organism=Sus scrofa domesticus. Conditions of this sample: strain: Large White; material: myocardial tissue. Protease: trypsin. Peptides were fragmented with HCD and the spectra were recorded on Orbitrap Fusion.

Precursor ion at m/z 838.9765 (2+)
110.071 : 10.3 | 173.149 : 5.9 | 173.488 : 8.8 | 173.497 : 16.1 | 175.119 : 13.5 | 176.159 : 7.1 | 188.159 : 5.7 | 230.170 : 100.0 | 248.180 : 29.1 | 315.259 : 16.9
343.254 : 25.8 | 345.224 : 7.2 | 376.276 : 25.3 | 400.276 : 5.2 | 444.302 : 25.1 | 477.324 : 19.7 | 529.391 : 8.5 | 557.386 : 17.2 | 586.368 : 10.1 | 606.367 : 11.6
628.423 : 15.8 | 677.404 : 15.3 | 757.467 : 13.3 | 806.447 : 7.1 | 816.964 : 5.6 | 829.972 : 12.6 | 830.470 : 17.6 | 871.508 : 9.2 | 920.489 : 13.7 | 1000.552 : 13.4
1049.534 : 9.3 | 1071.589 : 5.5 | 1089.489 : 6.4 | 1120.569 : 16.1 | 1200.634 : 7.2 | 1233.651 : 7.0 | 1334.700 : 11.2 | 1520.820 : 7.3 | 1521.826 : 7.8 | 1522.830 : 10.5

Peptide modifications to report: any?
Yes: a TMT 6/10/11-plex tag on the N-terminus and a TMT 6/10/11-plex tag on K11.

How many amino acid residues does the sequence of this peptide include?
The peptide is 11 residues long.

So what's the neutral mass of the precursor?
From (m/z − 1.00728) × 2 we get 1675.938 Da.

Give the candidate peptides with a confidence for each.
- (tmt)-LTLAENEAETK(tmt) (high)

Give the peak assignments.
230.170 whole tag
315.259 a1
343.254 b1
376.276 y1
444.302 b2
477.324 y2
529.391 a3
557.386 b3
606.367 y3
628.423 b4
677.404 y4
757.467 b5
806.447 y5
829.972 parent-H2O++
830.470 parent-NH3++
871.508 b6
920.489 y6
1000.552 b7
1049.534 y7
1071.589 b8
1120.569 y8
1200.634 b9
1233.651 y9
1334.700 y10

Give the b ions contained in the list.
b1, b2, b3, b4, b5, b6, b7, b8 and b9.